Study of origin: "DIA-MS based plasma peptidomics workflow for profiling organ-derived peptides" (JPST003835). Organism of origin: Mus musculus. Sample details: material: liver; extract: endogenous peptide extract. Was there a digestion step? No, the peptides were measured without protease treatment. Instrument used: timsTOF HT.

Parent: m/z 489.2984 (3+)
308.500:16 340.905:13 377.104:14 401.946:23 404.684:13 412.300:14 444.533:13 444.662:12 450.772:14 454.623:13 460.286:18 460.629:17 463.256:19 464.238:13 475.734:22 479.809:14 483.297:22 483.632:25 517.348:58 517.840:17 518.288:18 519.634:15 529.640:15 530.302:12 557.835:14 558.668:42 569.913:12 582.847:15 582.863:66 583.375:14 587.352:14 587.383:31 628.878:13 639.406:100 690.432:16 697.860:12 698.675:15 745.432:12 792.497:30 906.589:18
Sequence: STIMKLGLKKLFS
How sure: strong
Modifications: none
Calculated monoisotopic mass: 1464.8738 Da
Mass error: -0.3 ppm
Source protein: Large ribosomal subunit protein uL30-like 1 (Rpl7l1, Q9D8M4)
Protein positions: 105-117
Protein's organism: Mus musculus
Neutral mass: 1464.873 Da
Fragment ions:
- y12³⁺, 460.29
- precursor-H2O³⁺, 483.30
- precursor-NH3³⁺, 483.63
- y9²⁺, 517.35
- y10²⁺, 582.86
- y11²⁺, 639.41
- y7, 792.50